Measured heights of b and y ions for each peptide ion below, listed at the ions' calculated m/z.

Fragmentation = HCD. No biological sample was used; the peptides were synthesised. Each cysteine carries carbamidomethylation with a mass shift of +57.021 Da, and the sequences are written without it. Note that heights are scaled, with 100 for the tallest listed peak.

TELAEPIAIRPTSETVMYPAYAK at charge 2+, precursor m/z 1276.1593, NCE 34
147.113|22 = y1
218.150|25 = y2
231.098|52 = b2
344.182|37 = b3
381.213|50 = y3
415.219|19 = b4
452.250|9 = y4
544.261|17 = b5
549.303|100 = y5
641.314|3 = b6
712.366|19 = y6
805.425|5 = b15^2+
843.407|7 = y7
1004.532|7 = y18^2+
1094.620|14 = b10
1508.796|5 = b14
1609.843|5 = b15
1708.912|8 = b16
1839.952|19 = b17

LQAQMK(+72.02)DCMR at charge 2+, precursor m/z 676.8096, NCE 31
175.119|17 = y1
242.150|100 = b2
306.159|7 = y2
313.187|29 = b3
391.170|1 = y5^2+
441.246|5 = b4
444.218|1 = b7^2+
572.286|3 = b5
772.402|1 = b6

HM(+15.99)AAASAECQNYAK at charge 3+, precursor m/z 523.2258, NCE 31
147.113|100 = y1
214.092|24 = b4^2+
218.150|83 = y2
285.102|35 = b2
293.126|6 = b6^2+
312.161|4 = y5^2+
328.645|3 = b7^2+
356.139|26 = b3
381.213|48 = y3
393.166|37 = b8^2+
427.176|45 = b4
456.698|20 = y7^2+
495.256|72 = y4
498.213|94 = b5
585.245|97 = b6
606.769|5 = y11^2+
623.315|49 = y5
656.282|99 = b7
675.764|1 = b12^2+
785.325|56 = b8